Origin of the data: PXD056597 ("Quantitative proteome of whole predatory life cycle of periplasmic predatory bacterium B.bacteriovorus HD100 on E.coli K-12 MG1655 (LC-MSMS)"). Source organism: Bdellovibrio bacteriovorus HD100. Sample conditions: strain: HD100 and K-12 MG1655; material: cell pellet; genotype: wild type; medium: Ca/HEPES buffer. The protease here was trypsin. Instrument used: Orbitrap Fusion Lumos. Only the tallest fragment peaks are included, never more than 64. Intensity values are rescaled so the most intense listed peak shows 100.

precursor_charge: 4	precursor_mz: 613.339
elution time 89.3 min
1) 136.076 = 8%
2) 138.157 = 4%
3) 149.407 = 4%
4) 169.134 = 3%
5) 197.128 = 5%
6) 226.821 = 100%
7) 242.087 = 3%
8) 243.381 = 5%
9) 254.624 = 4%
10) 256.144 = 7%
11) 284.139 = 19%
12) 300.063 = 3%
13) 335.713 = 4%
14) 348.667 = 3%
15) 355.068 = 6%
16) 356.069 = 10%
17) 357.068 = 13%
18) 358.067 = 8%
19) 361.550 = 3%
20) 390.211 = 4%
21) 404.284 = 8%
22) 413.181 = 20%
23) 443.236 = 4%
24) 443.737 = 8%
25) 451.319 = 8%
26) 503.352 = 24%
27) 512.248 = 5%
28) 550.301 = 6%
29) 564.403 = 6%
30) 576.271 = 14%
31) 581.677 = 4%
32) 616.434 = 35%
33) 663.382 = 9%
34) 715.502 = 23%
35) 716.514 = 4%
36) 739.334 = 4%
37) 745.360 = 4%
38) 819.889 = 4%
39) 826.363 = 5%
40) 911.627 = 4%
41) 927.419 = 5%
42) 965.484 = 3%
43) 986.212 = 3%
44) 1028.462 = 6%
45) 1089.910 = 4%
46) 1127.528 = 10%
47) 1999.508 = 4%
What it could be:
* (+304.21)-VVLVPVPWEVTTSYGEGASR (0.99)
Modified residues: a TMTpro tag on the N-terminus
Molecular formula: C106[13C]7H177N25[15N]2O33
Theoretical neutral mass: 2449.3178 Da
Matched intensity: 40%
Cleavages seen: 13 of 19
Species: Bdellovibrio bacteriovorus
Residues whose order the peaks leave open: P7-E9, G15-E16, G17-R20
Peak identities: [(136.076, "imm(Y)"), (390.211, "y4"), (404.284, "b1"), (413.181, "internal PWE"), (503.352, "b2"), (512.248, "internal VPWE"), (576.271, "y6"), (616.434, "b3"), (715.502, "b4"), (739.334, "y7"), (819.889, "y15++"), (826.363, "y8"), (911.627, "b6"), (927.419, "y9"), (965.484, "y18-H2O++"), (1028.462, "y10"), (1127.528, "y11")]